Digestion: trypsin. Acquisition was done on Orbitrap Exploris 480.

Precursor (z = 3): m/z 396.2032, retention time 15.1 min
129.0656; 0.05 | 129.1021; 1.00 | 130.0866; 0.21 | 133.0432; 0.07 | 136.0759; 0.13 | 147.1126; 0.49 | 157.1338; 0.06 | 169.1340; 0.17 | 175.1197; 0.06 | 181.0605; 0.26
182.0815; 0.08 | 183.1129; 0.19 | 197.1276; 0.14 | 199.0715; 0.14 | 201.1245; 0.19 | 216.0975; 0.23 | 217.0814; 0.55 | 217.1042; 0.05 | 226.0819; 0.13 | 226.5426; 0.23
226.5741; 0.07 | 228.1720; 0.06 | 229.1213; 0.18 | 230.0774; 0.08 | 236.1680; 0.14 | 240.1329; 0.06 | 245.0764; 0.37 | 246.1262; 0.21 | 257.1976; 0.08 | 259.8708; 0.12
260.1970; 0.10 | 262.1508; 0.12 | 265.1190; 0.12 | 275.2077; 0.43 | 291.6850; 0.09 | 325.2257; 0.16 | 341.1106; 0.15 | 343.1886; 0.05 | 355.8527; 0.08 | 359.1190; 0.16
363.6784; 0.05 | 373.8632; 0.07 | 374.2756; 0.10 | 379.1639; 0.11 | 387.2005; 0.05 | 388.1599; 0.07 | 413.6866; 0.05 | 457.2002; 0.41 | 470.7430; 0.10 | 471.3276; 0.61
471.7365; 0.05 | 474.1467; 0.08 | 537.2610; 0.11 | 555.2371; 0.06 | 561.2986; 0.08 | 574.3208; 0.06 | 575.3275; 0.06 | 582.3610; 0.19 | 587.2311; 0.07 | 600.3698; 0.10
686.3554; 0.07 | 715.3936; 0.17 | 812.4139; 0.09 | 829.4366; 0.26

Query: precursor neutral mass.
It comes to 1185.588 Da, via (m/z − 1.00728) × 3.

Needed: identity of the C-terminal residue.
K, lysine.

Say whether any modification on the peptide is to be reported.
No, none to report.

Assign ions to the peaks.
147.1126 y1 +K, 275.2077 y2 +K, 374.2756 y3 +V, 471.3276 y4 +P, 236.1680 y4(2+), 600.3698 y5 +E, 715.3936 y6 +D, 829.4366 y7 +N, 537.2610 y9(2+) +DE, 229.1213 b2 +LD, 587.2311 b5 +END, 129.1021 y1-H2O, 130.0866 y1-NH3, 257.1976 y2-H2O, 582.3610 y5-H2O, 291.6850 y5-H2O(2+), 812.4139 y7-NH3, 470.7430 y8-H2O(2+), 201.1245 a2, 325.2257 int PVK, 341.1106 int DEN-H2O, 359.1190 int DEN, 474.1467 int DEND

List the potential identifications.
- LDENDEPVKK: 0.99

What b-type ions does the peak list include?
b2 and b5.

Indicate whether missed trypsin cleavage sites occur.
It contains 1, located after K9.